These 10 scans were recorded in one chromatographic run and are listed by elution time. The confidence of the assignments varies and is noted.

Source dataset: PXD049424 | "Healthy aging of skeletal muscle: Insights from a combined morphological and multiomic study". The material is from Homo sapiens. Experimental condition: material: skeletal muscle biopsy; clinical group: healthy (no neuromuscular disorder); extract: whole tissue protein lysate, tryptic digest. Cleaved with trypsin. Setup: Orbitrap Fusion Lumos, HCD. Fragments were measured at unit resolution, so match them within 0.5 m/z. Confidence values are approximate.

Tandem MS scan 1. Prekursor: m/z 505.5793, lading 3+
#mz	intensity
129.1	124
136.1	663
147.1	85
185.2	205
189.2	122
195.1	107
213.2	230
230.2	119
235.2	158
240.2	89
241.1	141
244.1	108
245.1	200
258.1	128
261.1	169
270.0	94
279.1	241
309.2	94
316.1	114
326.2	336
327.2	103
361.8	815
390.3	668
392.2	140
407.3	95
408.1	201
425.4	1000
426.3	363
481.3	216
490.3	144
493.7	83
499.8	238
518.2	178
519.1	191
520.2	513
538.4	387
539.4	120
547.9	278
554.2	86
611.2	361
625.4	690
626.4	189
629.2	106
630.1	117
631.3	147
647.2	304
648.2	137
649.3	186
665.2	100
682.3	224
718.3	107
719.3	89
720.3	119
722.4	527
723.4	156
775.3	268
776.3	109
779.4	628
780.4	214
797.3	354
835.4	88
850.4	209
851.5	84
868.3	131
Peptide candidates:
#1 QEYDEAGPSIVHR[Methyl] (confidence 0.90)
Mass error: -0.0 ppm; Order not fixed by the main ion series: Q1-E2
Fragment matches:
imm Y	136.1
y_1	189.2
y_3++	213.2
a_2	230.2
b_2-H2O	240.2
b_2-NH3	241.1
b_2	258.1
y_2-NH3	309.2
y_2	326.2
y_6++	361.8
y_7++	390.3
y_3-H2O	407.3
y_3	425.4
y_3 M+1	426.3
y_9++	490.3
precursor-H2O+++	499.8
b_4-H2O	518.2
y_4	538.4
y_4 M+1	539.4
y_10++	547.9
y_5	625.4
y_5 M+1	626.4
b_5-H2O	647.2
b_5	665.2
b_6-H2O	718.3
y_6	722.4
y_6 M+1	723.4
b_7-H2O	775.3
b_7-H2O M+1	776.3
y_7	779.4
y_7 M+1	780.4
y_8	850.4
y_8 M+1	851.5

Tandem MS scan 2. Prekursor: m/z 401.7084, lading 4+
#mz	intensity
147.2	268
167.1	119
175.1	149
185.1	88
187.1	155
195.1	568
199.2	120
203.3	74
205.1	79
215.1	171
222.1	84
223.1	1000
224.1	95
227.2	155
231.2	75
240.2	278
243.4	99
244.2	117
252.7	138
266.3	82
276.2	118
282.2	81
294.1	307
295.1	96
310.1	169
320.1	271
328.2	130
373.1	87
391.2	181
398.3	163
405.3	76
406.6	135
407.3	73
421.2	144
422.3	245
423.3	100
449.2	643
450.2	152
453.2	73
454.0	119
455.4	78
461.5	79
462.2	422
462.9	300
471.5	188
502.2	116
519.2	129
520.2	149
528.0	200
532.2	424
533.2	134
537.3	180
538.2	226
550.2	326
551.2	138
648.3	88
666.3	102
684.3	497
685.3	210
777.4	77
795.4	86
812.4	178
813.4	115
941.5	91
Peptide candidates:
#1 [Formyl]-GHPETLEKFDKFK (confidence 0.85)
#2 none of these (confidence 0.15)
Mass error: +0.2 ppm; Order not fixed by the main ion series: G1-H2
Fragment matches:
y_1	147.2
a_2	195.1
b_2-H2O	205.1
b_2	223.1
y_2	294.1
b_3	320.1
y_3-NH3	405.3
a_4	421.2
y_3	422.3
b_4	449.2
b_4 M+1	450.2
y_11+++	461.5
y_7-H2O++	462.2
y_7++	471.5
y_8++	528.0
b_5-H2O	532.2
b_5-H2O M+1	533.2
y_4	537.3
b_5	550.2
b_5 M+1	551.2
y_5-H2O	666.3
y_5	684.3
y_5 M+1	685.3
y_6-NH3	795.4
y_6	812.4
y_6 M+1	813.4
y_7	941.5

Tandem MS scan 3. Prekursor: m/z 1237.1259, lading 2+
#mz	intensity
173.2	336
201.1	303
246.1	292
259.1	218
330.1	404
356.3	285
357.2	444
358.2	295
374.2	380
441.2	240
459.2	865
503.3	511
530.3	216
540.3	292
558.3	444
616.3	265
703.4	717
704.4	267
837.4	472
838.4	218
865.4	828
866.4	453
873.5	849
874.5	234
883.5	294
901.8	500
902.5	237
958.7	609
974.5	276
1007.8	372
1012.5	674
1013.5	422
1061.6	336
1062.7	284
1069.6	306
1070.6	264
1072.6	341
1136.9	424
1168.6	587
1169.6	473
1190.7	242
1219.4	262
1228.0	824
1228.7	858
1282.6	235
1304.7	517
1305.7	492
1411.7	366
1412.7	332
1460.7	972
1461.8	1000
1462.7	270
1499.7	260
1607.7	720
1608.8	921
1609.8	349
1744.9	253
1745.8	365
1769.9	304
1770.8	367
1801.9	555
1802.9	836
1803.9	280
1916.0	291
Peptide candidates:
#1 TVEEVLGHFGVN[Deamidated]ESTGLSLEQVK (confidence 0.85)
#2 none of these (confidence 0.15)
Mass error: -0.5 ppm; Source protein: Sarcoplasmic/endoplasmic reticulum calcium ATPase 2 (ATP2A2, P16615); Order not fixed by the main ion series: T1-V2, G16-L17, V22-K23
Fragment matches:
a_2	173.2
b_2	201.1
y_2	246.1
b_3	330.1
y_3-H2O	356.3
y_3-NH3	357.2
y_3	374.2
b_4-H2O	441.2
b_4	459.2
y_4	503.3
a_5	530.3
b_5-H2O	540.3
b_5	558.3
y_5	616.3
y_6	703.4
y_6 M+1	704.4
a_8	837.4
b_8	865.4
b_8 M+1	866.4
y_8	873.5
y_8 M+1	874.5
y_18++	958.7
y_9	974.5
b_9	1012.5
b_9 M+1	1013.5
y_10	1061.6
y_10 M+1	1062.7
b_10	1069.6
b_10 M+1	1070.6
y_20++	1072.6
y_21++	1136.9
b_11	1168.6
b_11 M+1	1169.6
y_11	1190.7
precursor-H2O++	1228.0
y_12	1305.7
y_14	1461.8
y_14 M+1	1462.7
b_14	1499.7
y_15	1608.8
y_15 M+1	1609.8
y_16	1745.8
b_17	1770.8
y_17	1802.9
y_17 M+1	1803.9
y_18	1916.0

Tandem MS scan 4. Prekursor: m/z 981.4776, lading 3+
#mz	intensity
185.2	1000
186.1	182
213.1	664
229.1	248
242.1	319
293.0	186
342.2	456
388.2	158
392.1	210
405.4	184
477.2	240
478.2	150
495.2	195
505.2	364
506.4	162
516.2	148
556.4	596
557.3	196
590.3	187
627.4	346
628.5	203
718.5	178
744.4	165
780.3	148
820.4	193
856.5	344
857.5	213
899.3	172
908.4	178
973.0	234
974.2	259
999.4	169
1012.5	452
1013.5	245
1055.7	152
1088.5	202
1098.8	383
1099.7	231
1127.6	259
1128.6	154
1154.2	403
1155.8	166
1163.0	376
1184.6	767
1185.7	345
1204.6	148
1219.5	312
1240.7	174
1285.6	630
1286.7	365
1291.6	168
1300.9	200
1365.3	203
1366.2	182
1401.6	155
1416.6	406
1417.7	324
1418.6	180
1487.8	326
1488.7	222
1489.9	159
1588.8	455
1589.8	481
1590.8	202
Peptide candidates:
#1 IVEYLQ[Deamidated]SYDEITAMTGDGVNDAPALKK (confidence 0.30)
#2 IVEYLQSYDEITAMTGDGVNDAPALKK via the M+1 peak (confidence 0.10)
#3 IVEYLQSYDEITAMTGDGVN[Deamidated]DAPALKK (confidence 0.10)
#4 none of these (confidence 0.50)
Fragment matches (first sequence):
a_2	185.2
b_2	213.1
b_3	342.2
y_3	388.2
b_4	505.2
b_4 M+1	506.4
y_5	556.4
y_5 M+1	557.3
a_5	590.3
y_6	627.4
y_15++	744.4
b_14-H2O++	820.4
y_8	856.5
y_8 M+1	857.5
b_16-H2O++	899.3
b_16++	908.4
y_10	1012.5
y_10 M+1	1013.5
y_21++	1098.8
y_11	1127.6
y_11 M+1	1128.6
y_22++	1163.0
y_12	1184.6
y_12 M+1	1185.7
y_23++	1219.5
y_13	1285.6
y_13 M+1	1286.7
y_14	1416.6
y_14 M+1	1417.7
y_15	1487.8
y_15 M+1	1488.7
y_16	1588.8
y_16 M+1	1589.8

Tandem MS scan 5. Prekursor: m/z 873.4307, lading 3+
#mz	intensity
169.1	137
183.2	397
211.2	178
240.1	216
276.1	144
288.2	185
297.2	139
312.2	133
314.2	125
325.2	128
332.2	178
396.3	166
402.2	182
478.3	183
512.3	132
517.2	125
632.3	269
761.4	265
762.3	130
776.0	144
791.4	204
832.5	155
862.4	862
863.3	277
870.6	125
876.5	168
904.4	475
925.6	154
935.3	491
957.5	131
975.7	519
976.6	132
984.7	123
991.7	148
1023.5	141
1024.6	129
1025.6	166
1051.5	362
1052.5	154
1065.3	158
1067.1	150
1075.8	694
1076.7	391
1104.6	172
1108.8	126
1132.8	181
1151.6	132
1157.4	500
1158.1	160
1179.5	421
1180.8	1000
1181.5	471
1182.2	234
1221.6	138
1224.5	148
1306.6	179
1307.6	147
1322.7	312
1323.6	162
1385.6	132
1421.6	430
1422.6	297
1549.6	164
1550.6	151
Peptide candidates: no reliable match

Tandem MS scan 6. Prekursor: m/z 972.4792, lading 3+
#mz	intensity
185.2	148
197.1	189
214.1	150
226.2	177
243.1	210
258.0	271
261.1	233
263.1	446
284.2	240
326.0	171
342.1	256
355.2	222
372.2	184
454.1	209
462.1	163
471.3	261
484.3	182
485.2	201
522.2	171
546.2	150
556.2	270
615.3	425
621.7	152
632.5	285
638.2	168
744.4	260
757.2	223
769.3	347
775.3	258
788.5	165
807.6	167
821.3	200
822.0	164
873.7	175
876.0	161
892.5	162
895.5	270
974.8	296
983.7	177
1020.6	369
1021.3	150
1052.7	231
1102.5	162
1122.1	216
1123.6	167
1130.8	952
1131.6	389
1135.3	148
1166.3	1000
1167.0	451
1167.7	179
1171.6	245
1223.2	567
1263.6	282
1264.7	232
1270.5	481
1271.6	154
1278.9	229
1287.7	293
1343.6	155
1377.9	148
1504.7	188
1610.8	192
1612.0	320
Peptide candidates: no peptide assigned

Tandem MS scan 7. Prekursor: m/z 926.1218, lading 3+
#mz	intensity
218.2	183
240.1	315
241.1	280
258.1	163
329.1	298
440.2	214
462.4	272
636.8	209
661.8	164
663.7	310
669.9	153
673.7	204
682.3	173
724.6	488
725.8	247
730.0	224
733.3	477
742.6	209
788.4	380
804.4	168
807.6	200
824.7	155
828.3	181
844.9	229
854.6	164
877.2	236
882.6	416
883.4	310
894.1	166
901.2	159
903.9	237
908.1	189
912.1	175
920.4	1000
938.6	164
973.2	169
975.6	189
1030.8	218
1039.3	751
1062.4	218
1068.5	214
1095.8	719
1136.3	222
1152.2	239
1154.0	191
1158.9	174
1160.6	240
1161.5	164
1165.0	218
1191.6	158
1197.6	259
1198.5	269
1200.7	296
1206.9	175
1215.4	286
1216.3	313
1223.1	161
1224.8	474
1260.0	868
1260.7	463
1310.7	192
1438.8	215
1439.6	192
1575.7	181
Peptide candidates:
#1 EKAQELSDWIHQLESEKFDLMAK via the M+1 peak (confidence 0.50)
#2 EKAQELSDWIHQ[Deamidated]LESEKFDLMAK (confidence 0.15)
#3 EKAQ[Deamidated]ELSDWIHQLESEKFDLMAK (confidence 0.10)
#4 none of these (confidence 0.25)
Fragment matches (first sequence):
y_2	218.2
b_2-H2O	240.1
b_2	258.1
b_3	329.1
b_4-NH3	440.2
y_4	462.4
b_6-NH3	682.3
y_6	724.6
y_6 M+1	725.8
b_12++	733.3
y_13++	788.4
y_14++	844.9
b_14++	854.6
y_17++	1039.3
y_9	1068.5
y_18++	1095.8
y_19++	1160.6
y_10	1197.6
b_10	1200.7
y_21++	1260.0
y_11	1310.7
y_12	1438.8
y_12 M+1	1439.6
y_13	1575.7

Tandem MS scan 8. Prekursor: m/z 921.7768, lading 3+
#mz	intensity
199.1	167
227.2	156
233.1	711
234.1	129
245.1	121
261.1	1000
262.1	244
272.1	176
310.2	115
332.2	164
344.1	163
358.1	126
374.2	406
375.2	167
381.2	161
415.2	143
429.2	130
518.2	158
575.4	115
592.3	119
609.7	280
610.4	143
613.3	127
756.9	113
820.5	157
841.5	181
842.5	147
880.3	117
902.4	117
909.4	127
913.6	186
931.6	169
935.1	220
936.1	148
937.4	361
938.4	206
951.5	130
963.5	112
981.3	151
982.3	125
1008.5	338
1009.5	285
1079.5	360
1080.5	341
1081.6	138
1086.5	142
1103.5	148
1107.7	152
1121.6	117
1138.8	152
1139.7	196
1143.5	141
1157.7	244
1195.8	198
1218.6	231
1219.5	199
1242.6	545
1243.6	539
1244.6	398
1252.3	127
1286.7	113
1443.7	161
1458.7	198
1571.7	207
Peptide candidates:
#1 LFLLADEVYQDN[Deamidated]VYAAGSQFHSFK (confidence 0.65)
#2 LFLLADEVYQ[Deamidated]DNVYAAGSQFHSFK (confidence 0.15)
#3 none of these (confidence 0.20)
Localization is not certain.
Fragment matches (first sequence):
a_2	233.1
b_2	261.1
b_3	374.2
y_3	381.2
y_4	518.2
y_15-H2O++	841.5
y_7	880.3
y_8	937.4
y_8 M+1	938.4
y_17++	981.3
y_9	1008.5
y_10	1079.5
y_19++	1103.5
y_20++	1138.8
y_21++	1195.8
y_11	1242.6
y_11 M+1	1243.6
y_22++	1252.3
y_14	1571.7

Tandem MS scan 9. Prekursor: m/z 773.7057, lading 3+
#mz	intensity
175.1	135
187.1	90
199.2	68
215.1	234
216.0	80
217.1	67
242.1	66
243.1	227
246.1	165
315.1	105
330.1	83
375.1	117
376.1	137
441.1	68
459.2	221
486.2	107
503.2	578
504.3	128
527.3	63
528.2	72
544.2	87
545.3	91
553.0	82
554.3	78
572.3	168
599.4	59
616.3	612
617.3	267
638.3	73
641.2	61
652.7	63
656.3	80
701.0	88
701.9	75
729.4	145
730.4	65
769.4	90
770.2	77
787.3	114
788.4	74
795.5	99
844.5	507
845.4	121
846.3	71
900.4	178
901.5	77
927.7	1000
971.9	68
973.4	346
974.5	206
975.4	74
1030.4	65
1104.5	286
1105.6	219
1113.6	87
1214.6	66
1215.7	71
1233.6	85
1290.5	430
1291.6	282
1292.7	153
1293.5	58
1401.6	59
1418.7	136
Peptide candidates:
#1 LETDISQIQGEMEDIIQEAR via the M+1 peak (confidence 0.45)
#2 LETDISQ[Deamidated]IQGEMEDIIQEAR (confidence 0.30)
#3 LETDISQIQ[Deamidated]GEMEDIIQEAR (confidence 0.15)
#4 none of these (confidence 0.10)
Source protein: Myosin-1 (MYH1, P12882)
Fragment matches (first sequence):
y_1	175.1
a_2	215.1
b_2	243.1
y_2	246.1
y_3	375.1
b_4-H2O	441.1
b_4	459.2
y_4-NH3	486.2
y_4	503.2
y_4 M+1	504.3
y_9++	553.0
b_5-H2O	554.3
b_5	572.3
y_5	616.3
y_12-H2O++	701.0
y_6	729.4
y_6 M+1	730.4
b_7-H2O	769.4
b_7	787.3
b_7 M+1	788.4
b_14++	795.5
y_7	844.5
y_7 M+1	845.4
b_8	900.4
b_8 M+1	901.5
y_8	973.4
y_8 M+1	974.5
y_9	1104.5
y_9 M+1	1105.6
b_11	1214.6
y_10	1233.6
y_11	1290.5
y_11 M+1	1291.6
y_12-NH3	1401.6
y_12	1418.7

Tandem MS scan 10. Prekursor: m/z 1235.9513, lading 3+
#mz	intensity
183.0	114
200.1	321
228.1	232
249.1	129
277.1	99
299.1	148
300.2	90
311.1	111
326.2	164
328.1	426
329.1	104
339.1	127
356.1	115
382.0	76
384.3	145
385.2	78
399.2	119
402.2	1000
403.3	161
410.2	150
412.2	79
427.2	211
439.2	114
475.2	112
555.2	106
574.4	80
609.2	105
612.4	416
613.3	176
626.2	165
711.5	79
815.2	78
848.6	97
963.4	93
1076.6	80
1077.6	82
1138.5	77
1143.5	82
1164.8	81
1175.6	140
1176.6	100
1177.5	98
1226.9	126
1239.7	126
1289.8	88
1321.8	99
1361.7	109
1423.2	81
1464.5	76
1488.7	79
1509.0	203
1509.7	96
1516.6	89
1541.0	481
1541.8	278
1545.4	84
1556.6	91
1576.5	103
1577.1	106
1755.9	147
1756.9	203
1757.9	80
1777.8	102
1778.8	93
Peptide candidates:
#1 AQQVQAPVELYSDWLTVGHVDEFM[Oxidation]SFVPIPGTK via the M+1 peak (confidence 0.85)
#2 none of these (confidence 0.15)
Source protein: Protein-arginine deiminase type-2 (PADI2, Q9Y2J8); Order not fixed by the main ion series: A1-Q2, A6-D13, W14-E22, F23-F26, P28-I29, P30-K33
Fragment matches:
b_2-NH3	183.0
b_2	200.1
b_3-NH3	311.1
b_3	328.1
y_7++	356.1
y_4-H2O	384.3
y_4	402.2
y_4 M+1	403.3
b_4-NH3	410.2
b_4	427.2
b_5	555.2
b_6-NH3	609.2
y_6	612.4
y_6 M+1	613.3
b_6 or y_17+++	626.2
y_7	711.5
y_20++	1138.5
y_11	1239.7
b_26-H2O++	1488.7